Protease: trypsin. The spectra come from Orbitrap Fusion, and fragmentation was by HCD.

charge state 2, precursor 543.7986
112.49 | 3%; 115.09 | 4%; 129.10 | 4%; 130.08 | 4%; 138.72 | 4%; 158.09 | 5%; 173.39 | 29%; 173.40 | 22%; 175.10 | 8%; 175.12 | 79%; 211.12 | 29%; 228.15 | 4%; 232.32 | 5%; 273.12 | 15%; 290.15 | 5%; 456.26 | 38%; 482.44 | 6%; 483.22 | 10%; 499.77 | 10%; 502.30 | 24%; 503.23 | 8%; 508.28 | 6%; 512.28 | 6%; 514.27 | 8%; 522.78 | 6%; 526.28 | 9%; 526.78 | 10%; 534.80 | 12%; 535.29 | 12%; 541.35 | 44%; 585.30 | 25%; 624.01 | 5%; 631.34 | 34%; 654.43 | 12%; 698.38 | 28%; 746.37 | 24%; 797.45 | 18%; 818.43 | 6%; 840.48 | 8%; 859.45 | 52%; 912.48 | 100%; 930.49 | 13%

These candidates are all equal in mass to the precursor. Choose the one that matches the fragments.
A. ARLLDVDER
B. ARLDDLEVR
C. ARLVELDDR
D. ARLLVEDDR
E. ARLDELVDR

Selected: E, ARLDELVDR.

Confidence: near certain, 99%
Peaks accounted for: y(1) 175.12 | y(2) 290.15 | y(4) 502.30 | y(5) 631.34 | y(6) 746.37 | y(7) 859.45 | y(8)++ 508.28 | b(2) 228.15 | b(4) 456.26 | b(5) 585.30 | b(6) 698.38 | b(7) 797.45 | b(8) 912.48 | y(1)-NH3 158.09 | y(2)-NH3 273.12 | y(8)-NH3++ 499.77 | b(2)-NH3 211.12 | precursor-H2O++ 534.80 | precursor-NH3++ 535.29